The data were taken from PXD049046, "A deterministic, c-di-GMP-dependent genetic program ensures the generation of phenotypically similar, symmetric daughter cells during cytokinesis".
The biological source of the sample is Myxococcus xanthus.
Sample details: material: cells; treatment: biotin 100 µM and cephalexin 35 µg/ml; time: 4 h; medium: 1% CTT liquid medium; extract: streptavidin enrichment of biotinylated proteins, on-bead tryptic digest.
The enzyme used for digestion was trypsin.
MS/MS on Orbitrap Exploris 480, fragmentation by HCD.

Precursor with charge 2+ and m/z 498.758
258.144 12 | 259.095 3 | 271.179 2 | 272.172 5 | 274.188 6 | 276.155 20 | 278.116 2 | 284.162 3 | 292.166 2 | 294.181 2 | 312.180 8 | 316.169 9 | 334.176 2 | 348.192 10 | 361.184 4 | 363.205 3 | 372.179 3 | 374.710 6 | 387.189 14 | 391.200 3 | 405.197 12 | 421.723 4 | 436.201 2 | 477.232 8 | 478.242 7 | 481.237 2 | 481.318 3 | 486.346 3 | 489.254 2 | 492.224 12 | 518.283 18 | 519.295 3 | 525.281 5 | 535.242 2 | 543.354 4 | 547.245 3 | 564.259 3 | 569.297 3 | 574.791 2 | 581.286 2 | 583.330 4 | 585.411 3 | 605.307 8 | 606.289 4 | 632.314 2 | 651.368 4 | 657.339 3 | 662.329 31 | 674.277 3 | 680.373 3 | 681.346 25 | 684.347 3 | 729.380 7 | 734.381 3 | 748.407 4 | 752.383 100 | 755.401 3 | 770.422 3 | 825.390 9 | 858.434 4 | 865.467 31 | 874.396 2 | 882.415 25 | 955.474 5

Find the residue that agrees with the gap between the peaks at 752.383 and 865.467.
Measured gap 113.084 versus residue mass 113.084: a match to leucine or isoleucine (L/I).

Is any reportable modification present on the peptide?
None to report.

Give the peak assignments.
- y2, 276.155
- y3, 405.197
- y4, 518.283
- y5, 681.346
- y6, 752.383
- y7, 865.467
- b3, 316.169
- y2-H2O, 258.144
- y3-H2O, 387.189
- EE internal, 259.095
- LAY internal, 348.192
- LEE internal, 372.179
- AYLE internal, 477.232
- YLEE internal, 535.242

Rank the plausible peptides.
MLAYLEEK [99%]
Likely interfering peptide: LGYGIMDAR (2+), giving b3 334.176, y3 361.184, b4 391.200, y4 492.224, y5 605.307, y6 662.329, y7 825.390, y8 882.415